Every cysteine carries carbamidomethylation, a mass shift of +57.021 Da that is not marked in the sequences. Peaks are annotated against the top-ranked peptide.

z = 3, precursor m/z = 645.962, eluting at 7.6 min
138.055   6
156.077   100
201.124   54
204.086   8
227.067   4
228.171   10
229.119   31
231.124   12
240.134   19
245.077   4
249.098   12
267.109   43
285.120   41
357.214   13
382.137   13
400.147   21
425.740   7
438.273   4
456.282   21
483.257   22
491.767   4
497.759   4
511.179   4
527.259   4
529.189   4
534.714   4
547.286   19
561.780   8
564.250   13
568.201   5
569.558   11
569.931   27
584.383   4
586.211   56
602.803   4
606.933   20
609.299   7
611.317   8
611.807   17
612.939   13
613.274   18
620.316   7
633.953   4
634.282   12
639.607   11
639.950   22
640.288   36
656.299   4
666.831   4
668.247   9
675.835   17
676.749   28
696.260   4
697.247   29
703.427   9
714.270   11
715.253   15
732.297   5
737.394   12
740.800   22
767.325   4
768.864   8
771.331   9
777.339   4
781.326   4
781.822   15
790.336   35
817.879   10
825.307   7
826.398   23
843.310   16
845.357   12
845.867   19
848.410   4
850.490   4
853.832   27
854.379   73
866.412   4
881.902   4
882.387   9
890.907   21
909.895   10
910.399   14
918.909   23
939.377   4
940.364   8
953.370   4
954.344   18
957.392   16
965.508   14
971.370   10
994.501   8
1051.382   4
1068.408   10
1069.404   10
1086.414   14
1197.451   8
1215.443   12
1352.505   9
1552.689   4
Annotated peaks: 156.077 y1 +H, 285.120 y2 +E, 400.147 y3 +D, 529.189 y4 +E, 586.211 y5 +G, 714.270 y6 +Q, 843.310 y7 +Q[+0.9840], 971.370 y8 +Q, 1215.443 y10 +ED, 1352.505 y11 +H, 676.749 y11++, 740.800 y12++ +K, 790.336 y13++ +V, 854.379 y14++ +K, 918.909 y15++ +E, 612.939 y15+++, 229.119 b2 +VE, 357.214 b3 +K, 456.282 b4 +V, 584.383 b5 +K, 425.740 b7++ +HE, 965.508 b8 +D, 483.257 b8++, 547.286 b9++ +Q, 611.807 b10++ +Q[+0.9840], 675.835 b11++ +Q, 768.864 b13++ +GE, 890.907 b15++ +DE, 267.109 y2-H2O, 382.137 y3-H2O, 511.179 y4-H2O, 568.201 y5-H2O, 696.260 y6-H2O, 697.247 y6-NH3, 825.307 y7-H2O, 953.370 y8-H2O, 954.344 y8-NH3, 668.247 y11-NH3++, 781.326 y13-H2O++, 781.822 y13-NH3++, 845.867 y14-NH3++, 909.895 y15-H2O++, 910.399 y15-NH3++, 438.273 b4-H2O, 703.427 b6-H2O, 602.803 b10-H2O++, 666.831 b11-H2O++, 881.902 b15-H2O++, 882.387 b15-NH3++, 201.124 a2, 640.288 p-NH3+++, 227.067 ED-H2O internal, 228.171 KV internal, 245.077 ED internal, 613.274 y15+++ M+1
Candidate: VEKVKHEDQQ[+0.9840]QGEDEH
P(correct): 95%
Other candidates: none in contention
Modifications: deamidation on Q10; Calculated mass: 1934.8606 Da; Bond coverage: 15 of 15; Organism: Homo sapiens; Neutral mass: 1934.864 Da

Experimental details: Source species: Homo sapiens. Recorded for this sample: material: breast milk. Fragmented by HCD.